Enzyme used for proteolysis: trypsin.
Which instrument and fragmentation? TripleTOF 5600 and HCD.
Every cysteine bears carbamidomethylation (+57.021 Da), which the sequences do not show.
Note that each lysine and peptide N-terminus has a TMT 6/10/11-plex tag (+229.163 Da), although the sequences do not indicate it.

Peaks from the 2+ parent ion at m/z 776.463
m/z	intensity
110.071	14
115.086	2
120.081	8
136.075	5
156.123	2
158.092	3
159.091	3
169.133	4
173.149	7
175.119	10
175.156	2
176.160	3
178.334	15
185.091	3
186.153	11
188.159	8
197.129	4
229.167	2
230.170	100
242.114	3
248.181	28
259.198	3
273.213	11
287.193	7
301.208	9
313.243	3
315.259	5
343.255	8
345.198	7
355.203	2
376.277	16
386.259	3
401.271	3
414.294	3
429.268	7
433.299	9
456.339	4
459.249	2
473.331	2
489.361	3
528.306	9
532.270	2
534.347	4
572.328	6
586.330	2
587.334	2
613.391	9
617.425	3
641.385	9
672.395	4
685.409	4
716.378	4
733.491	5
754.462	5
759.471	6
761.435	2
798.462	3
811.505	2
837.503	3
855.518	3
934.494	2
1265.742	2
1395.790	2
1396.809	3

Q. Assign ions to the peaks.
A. 230.170 is intact tag, 376.277 is y1, 528.306 is b4, 433.299 is y2, 613.391 is a5, 641.385 is b5, 287.193 is b1, 136.075 is Imm-Y, 534.347 is y3, 855.518 is b7, 798.462 is y5, 259.198 is a1, 837.503 is b7-H2O, 1265.742 is y10

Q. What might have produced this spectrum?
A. GPSGLLTYTGK (prob. 0.99)

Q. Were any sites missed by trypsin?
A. Zero.

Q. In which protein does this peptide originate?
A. NADH-cytochrome b5 reductase 1 (CYB5R1, Q9UHQ9), residues 148 to 158.

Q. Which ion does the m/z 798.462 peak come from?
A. The m/z 798.462 peak is y5, meaning the last 5 residues (TYTGK), charge 1+.